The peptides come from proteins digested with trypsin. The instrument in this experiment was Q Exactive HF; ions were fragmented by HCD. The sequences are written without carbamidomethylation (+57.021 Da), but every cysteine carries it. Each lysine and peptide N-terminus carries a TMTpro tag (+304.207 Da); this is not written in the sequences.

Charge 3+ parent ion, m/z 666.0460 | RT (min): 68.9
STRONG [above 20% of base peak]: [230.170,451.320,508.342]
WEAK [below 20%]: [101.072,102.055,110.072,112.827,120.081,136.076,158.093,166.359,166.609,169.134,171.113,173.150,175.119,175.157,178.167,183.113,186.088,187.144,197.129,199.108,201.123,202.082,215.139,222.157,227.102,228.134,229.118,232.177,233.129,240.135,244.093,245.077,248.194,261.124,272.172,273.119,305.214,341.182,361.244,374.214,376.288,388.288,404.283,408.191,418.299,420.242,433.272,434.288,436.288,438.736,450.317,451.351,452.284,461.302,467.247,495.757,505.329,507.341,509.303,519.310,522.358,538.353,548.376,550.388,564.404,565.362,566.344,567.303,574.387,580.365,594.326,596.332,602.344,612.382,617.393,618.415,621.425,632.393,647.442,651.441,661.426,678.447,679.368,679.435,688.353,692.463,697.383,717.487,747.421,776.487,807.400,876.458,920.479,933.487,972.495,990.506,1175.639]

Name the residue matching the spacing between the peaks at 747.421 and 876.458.
The peaks are 129.037 apart, matching glutamate (E) with residue mass 129.043.

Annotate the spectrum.
102.055 -> imm. E | 158.093 -> int. NA-CO | 171.113 -> int. GL | 183.113 -> int. LS-H2O | 186.088 -> int. NA | 201.123 -> int. LS | 202.082 -> int. SN | 228.134 -> int. GGL | 229.118 -> int. DI | 244.093 -> int. EGG | 245.077 -> int. DE | 273.119 -> int. SNA | 305.214 -> cleaved tag | 376.288 -> a1 | 404.283 -> b1 | 451.320 -> y1 | 508.342 -> y2 | 519.310 -> b2 | 621.425 -> y3 | 632.393 -> b3 | 692.463 -> y4 | 747.421 -> b4 | 876.458 -> b5 | 933.487 -> b6 | 972.495 -> b7-H2O | 990.506 -> b7

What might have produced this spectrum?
{"VDIDEGGLSNAIGK": "99%"}

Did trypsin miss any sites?
No missed sites.

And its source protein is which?
Thioredoxin O2, mitochondrial (At1g31020, Q93VQ9), residues 108 to 121; number of other genes with the same peptide: 1.

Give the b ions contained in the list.
b1, b2, b3, b4, b5, b6 and b7.

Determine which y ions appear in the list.
y1, y2, y3 and y4.